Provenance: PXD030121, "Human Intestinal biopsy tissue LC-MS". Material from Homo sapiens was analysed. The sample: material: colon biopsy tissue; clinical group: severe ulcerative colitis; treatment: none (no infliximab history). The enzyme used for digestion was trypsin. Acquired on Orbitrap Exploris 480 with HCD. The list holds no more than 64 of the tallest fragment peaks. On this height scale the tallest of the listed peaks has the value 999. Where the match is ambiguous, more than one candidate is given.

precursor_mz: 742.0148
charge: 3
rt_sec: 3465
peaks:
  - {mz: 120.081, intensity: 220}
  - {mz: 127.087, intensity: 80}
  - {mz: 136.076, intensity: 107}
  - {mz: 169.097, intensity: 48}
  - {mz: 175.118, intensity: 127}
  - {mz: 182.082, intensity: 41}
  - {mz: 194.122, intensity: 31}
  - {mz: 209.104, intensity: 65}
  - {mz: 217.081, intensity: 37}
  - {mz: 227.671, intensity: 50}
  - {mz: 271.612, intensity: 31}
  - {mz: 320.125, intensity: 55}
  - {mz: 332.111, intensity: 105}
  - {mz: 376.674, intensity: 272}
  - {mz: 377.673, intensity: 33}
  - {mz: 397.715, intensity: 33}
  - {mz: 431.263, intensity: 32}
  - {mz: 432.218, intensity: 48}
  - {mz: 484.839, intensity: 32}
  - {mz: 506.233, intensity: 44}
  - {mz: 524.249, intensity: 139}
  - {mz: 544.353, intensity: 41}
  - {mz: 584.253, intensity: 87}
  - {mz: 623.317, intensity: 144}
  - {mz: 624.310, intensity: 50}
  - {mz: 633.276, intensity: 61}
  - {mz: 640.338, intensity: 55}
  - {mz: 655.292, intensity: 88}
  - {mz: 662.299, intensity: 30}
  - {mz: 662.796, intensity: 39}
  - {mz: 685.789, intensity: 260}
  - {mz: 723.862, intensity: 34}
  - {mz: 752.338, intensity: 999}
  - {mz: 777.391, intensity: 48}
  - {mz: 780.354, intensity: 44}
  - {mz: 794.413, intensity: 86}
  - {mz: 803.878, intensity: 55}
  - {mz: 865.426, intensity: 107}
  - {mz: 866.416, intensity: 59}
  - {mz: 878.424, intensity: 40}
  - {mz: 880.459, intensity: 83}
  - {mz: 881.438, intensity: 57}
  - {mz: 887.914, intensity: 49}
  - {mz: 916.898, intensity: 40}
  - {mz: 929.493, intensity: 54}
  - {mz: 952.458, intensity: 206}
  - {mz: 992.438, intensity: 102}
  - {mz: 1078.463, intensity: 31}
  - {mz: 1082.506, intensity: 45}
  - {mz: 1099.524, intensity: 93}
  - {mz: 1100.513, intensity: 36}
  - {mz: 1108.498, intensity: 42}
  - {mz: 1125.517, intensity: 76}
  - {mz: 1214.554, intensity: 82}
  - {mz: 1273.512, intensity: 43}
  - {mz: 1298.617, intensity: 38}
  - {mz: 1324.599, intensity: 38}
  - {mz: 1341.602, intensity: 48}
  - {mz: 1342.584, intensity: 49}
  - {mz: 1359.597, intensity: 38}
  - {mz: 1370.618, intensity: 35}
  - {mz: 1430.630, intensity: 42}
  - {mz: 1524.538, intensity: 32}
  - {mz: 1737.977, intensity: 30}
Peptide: AHESVVK[+43.0058]SEDFSLPAYMDR (90%)
Monoisotopic mass: 2223.0266 Da
Intensity explained: 66%
Cleavages seen: 13 of 18
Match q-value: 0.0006
Precursor neutral mass: 2223.023 Da
Order not shown by the fragments: A1-H2, E3-V5, Y16-D18
Peak labels: immonium F = 120.081; immonium Y = 136.076; int PA = 169.097; y1 = 175.118; b2 = 209.104; int ES = 217.081; int SED = 332.111; y6^2+ = 376.674; b7^2+ = 397.715; b8-H2O^2+ = 432.218; b5-H2O = 506.233; b5 = 524.249; y4 = 584.253; b6 = 623.317; y5 = 655.292; y6 = 752.338; b7-NH3 = 777.391; b7 = 794.413; y7 = 865.426; b8 = 881.438; y8 = 952.458; y9-NH3 = 1082.506; y9 = 1099.524; b10-NH3 = 1108.498; b10 = 1125.517; y10 = 1214.554; b12-H2O = 1341.602; b12-NH3 = 1342.584; y12 = 1430.630